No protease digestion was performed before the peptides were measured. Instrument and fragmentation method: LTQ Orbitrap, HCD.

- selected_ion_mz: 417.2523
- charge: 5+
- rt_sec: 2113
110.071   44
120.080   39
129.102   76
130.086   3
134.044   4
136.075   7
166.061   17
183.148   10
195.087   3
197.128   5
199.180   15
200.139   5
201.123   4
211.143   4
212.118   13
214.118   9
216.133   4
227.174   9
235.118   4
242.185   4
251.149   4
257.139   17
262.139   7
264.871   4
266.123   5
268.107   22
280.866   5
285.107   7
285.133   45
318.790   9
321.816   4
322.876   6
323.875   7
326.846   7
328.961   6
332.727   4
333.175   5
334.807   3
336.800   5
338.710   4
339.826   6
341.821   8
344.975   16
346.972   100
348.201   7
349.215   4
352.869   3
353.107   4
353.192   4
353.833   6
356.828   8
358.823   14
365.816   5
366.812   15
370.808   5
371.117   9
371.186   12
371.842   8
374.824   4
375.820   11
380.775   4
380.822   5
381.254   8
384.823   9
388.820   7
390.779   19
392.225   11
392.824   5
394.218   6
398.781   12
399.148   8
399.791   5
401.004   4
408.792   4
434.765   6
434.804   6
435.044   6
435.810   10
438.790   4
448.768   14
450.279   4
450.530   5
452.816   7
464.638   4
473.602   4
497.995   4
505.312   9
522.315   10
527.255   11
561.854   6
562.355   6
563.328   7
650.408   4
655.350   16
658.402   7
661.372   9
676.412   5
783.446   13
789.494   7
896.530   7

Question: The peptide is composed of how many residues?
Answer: A total of 18 residues.

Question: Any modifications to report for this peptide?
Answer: Modifications to report: none.

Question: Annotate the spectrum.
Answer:
- 134.044: y1 +D
- 262.139: y2 +K
- 333.175: y3 +A
- 527.255: y5 +GH
- 655.350: y6 +K
- 783.446: y7 +K
- 392.225: y7++
- 896.530: y8 +I
- 448.768: y8++
- 505.312: y9++ +I
- 561.854: y10++ +I
- 285.133: b2 +FH
- 257.139: a2
- 266.123: internal GHA
- 348.201: internal HPL
- 353.192: internal HSK
- 394.218: internal KGHA
- 563.328: internal PLHSK
- 676.412: internal PLHSKI
- 110.071: imm. H
- 120.080: imm. F
- 562.355: y10++ isotope

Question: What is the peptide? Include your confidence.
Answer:
#1 FHPLHSKIIIIKKGHAKD (99%)